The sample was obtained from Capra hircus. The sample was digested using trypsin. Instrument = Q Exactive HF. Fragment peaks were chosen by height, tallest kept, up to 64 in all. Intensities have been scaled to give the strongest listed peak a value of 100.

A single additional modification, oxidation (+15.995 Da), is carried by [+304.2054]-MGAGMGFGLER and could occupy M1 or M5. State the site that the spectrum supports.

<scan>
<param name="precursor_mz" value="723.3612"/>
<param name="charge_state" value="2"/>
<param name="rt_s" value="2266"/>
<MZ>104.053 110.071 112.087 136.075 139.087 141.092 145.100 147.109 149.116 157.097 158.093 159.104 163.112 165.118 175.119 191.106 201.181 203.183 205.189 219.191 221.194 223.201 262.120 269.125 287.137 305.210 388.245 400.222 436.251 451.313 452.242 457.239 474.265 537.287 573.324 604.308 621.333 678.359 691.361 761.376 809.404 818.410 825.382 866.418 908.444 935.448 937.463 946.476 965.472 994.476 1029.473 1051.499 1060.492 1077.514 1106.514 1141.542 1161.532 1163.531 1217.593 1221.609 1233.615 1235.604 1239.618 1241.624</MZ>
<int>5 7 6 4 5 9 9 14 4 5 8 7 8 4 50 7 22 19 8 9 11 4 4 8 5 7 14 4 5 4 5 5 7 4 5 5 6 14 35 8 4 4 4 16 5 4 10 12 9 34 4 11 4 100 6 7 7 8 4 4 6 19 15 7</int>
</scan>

M1 bears the modification, and the peptide is [+304.2054]-M[+15.9949]GAGMGFGLER. For y8 at 866.418, y9 at 937.463 and y10 at 994.476, M1 gives a match and placement on M5 gives none.

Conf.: 99%
Peaks accounted for:
175.119 y1
474.265 y4
621.333 y5
678.359 y6
809.404 y7
866.418 y8
937.463 y9
994.476 y10
452.242 b1
825.382 b6
1029.473 b8
158.093 y1-NH3
287.137 y2-NH3
400.222 y3-NH3
457.239 y4-NH3
604.308 y5-NH3
691.361 precursor-CH4SO^2+
262.120 internal-GFG
104.053 M immonium
112.087 R-NH3 immonium
305.210 intact tag